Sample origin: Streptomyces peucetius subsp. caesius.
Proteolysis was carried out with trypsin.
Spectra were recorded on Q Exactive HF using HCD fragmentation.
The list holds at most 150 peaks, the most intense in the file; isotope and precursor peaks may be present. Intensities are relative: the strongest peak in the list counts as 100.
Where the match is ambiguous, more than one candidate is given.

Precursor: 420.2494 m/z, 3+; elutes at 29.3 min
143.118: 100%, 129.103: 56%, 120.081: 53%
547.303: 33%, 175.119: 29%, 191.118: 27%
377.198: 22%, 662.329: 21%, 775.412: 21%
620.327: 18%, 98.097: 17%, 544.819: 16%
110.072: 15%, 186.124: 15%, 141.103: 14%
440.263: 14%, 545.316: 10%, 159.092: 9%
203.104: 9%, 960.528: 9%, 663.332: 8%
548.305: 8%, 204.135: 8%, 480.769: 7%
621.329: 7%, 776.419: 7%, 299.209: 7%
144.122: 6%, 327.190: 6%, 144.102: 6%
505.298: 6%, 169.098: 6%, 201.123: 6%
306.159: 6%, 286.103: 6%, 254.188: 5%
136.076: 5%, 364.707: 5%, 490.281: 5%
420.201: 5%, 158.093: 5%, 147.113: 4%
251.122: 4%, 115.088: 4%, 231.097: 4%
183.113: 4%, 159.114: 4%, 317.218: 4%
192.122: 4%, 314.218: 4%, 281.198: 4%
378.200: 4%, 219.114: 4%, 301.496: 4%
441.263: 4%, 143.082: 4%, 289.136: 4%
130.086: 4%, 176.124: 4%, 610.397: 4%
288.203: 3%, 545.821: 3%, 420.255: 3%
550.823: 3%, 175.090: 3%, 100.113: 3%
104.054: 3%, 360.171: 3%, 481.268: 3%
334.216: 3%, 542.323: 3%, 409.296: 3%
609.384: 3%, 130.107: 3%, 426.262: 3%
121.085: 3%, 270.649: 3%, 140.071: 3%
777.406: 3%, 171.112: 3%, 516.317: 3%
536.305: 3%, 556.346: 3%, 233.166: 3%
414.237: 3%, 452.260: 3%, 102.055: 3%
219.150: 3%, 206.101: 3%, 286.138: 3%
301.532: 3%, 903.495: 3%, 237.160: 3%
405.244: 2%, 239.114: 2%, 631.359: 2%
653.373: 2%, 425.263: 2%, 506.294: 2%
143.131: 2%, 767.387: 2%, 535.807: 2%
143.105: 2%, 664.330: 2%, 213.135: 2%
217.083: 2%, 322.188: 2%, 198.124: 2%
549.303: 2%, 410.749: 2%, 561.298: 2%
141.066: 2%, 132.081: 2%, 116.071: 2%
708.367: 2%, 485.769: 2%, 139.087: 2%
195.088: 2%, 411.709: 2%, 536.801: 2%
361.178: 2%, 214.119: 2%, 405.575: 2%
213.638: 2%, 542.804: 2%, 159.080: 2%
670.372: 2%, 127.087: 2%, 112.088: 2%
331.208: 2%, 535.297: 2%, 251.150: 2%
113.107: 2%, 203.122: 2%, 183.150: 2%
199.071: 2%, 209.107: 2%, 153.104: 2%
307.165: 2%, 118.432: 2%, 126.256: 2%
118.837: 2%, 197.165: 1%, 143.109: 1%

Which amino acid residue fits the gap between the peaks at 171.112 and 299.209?
The distance between the peaks is 128.097, which fits the residue mass of lysine (K), 128.095.

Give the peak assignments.
a1 (143.118), y5 (547.303), y1 (175.119), y3 (377.198), y6 (662.329), y7 (775.412), y10++ (544.819), KG internal (186.124), b2-H2O++ (141.103), y10++ 13C (545.316), y9 (960.528), y6 13C (663.332), y5 13C (548.305), y9++ (480.769), y7 13C (776.419), b2 (299.209), a1 13C (144.122), y2 (306.159), y4 (490.281), y1-NH3 (158.093), KGK internal (314.218), b2-H2O (281.198), y3 13C (378.200), y2-NH3 (289.136), y1 13C (176.124), y10++ 13C2 (545.821), M immonium (104.054), y3-NH3 (360.171), y9++ 13C (481.268), b1 (171.112), y10-NH3++ (536.305), parent-H2O+++ (414.237), y8++ (452.260), LDG internal (286.138), y8 (903.495), y10-H2O++ (535.807), y6 13C2 (664.330), y5 13C2 (549.303), b10++ (542.804), R-NH3 immonium (112.088), y2 13C (307.165)

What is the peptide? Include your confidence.
[+57.0215]-LKGKLDGIAMR
Probability correct: 0.85

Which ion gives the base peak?
mz=143.118; ion=a1; description=the first residue (L), charge 1+, minus CO

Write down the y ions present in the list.
y1, y2, y3, y4, y5, y6, y7, y8, y9 and y10.